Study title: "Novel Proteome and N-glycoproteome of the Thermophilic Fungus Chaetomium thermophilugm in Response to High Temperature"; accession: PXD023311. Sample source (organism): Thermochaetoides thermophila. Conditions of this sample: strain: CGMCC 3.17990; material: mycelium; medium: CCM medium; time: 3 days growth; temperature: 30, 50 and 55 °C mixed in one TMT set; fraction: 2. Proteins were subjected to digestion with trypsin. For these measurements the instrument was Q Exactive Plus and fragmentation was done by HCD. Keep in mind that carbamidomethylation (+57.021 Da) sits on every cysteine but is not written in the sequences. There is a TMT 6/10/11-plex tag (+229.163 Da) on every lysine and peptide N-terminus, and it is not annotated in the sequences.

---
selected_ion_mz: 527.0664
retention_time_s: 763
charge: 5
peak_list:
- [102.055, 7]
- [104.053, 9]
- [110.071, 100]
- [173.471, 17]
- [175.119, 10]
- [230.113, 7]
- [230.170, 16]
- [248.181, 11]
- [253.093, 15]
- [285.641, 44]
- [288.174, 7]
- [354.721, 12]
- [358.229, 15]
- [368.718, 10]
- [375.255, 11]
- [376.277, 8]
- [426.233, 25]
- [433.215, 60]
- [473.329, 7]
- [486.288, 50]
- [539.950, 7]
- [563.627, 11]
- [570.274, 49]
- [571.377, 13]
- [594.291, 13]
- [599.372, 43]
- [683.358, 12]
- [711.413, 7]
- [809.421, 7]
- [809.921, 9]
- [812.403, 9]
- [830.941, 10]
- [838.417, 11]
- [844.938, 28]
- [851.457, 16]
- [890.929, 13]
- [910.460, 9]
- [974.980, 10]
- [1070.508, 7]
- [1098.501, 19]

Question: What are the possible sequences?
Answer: QQLHDPNSRPGASAMEIHGNSR
Reliability: 0.99

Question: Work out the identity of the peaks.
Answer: y1 +R (175.119) | y4 +GNS (433.215) | y5 +H (570.274) | y5^2 (285.641) | y6 +I (683.358) | y7 +E (812.403) | y17^2 (890.929) | y17^3 (594.291) | b1 +Q (358.229) | b2 +Q (486.288) | b3 +L (599.372) | b4^2 +H (368.718) | b5 +D (851.457) | b5^2 (426.233) | b13^2 (809.421) | b13^3 (539.950) | b14^2 +A (844.938) | b14^3 (563.627) | b15^2 +M (910.460) | b16^2 +E (974.980) | a3 (571.377) | int ASA (230.113) | int HD (253.093) | imm E (102.055) | imm M (104.053) | imm H (110.071) | intact tag (230.170) | b13^2+i (809.921)

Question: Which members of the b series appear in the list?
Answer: b1, b2, b3, b4, b5, b13, b14, b15 and b16.

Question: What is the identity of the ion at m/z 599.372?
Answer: m/z 599.372 corresponds to b3, i.e. the first 3 residues (QQL), charge 1+.